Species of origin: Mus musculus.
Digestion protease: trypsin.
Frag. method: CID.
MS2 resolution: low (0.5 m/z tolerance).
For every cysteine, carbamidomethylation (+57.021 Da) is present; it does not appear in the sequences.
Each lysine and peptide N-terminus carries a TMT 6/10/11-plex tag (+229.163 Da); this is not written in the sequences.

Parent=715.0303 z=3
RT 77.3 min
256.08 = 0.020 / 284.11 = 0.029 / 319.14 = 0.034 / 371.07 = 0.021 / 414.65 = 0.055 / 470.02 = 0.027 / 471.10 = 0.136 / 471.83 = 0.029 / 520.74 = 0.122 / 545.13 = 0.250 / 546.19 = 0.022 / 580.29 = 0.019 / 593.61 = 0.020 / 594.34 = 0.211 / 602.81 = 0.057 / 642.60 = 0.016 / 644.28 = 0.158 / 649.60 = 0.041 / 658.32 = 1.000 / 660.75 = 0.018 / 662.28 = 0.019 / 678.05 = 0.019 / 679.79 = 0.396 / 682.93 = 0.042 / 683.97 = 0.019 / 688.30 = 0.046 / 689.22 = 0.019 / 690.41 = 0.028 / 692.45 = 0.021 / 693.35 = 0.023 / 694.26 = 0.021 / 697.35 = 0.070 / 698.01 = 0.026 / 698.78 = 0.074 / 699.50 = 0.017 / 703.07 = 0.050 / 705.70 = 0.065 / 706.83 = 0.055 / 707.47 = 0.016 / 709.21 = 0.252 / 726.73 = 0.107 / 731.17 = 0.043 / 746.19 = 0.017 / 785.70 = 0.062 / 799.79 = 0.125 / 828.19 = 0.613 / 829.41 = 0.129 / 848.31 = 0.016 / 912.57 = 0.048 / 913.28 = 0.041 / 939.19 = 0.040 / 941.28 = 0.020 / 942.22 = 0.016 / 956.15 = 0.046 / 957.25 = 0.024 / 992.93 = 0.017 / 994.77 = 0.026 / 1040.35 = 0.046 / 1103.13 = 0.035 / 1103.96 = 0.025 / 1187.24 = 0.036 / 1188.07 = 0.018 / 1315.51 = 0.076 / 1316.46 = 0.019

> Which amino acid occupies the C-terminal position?
It is arginine (R).

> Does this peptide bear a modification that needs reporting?
The answer is no.

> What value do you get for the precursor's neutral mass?
Neutral mass: 2142.069 Da; formula: (m/z − 1.00728) × 3.

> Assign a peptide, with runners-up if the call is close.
{"RPEEAEVFQPWPEGSR": "99%"}

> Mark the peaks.
319.14 is y3, 545.13 is y5, 731.17 is y6, 828.19 is y7, 414.65 is y7²⁺, 956.15 is y8, 371.07 is b4²⁺, 941.28 is b6, 471.10 is b6²⁺, 1040.35 is b7, 520.74 is b7²⁺, 594.34 is b8²⁺, 1315.51 is b9, 658.32 is b9²⁺, 799.79 is b11²⁺, 709.21 is parent-H2O³⁺, 546.19 is y5 M+1, 957.25 is y8 M+1, 1316.46 is b9 M+1

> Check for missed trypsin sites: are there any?
Missed cleavages: none.

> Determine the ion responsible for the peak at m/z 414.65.
Ion y7²⁺ is the peak at m/z 414.65: the last 7 residues (PWPEGSR), charge 2+.

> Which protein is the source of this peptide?
Diacylglycerol kinase (Dgkz, A2AHJ7), residues 32 to 47.